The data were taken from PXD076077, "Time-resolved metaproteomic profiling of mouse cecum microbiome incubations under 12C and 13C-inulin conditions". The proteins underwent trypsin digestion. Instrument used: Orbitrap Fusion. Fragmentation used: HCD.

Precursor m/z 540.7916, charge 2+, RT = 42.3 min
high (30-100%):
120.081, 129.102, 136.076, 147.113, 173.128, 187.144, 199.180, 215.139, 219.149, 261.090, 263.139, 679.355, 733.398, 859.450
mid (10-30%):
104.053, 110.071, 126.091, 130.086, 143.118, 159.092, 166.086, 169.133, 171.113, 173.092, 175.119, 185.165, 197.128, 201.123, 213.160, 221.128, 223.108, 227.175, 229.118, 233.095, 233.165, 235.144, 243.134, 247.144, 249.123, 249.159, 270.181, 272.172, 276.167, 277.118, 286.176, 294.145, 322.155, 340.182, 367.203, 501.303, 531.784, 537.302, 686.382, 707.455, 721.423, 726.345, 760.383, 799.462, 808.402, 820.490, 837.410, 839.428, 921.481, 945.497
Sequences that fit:
1) MEVAIYNIK, probability 0.95
Modified residues: none | Theoretical neutral mass: 1079.5685 Da | Precursor error: +0.1 ppm | Intensity explained: 21% | Cleavages seen: 4 of 8 | Observed mass: 1079.569 Da | Order not fixed by the main ion series: M1-E2, A4-I5, Y6-I8
Fragment annotation: imm. M at 104.053, y1-H2O at 129.102, y1-NH3 at 130.086, imm. Y at 136.076, y1 at 147.113, a2 at 233.095, b2 at 261.090, precursor-H2O(2+) at 531.784, y4 at 537.302, y6 at 721.423, y7 at 820.490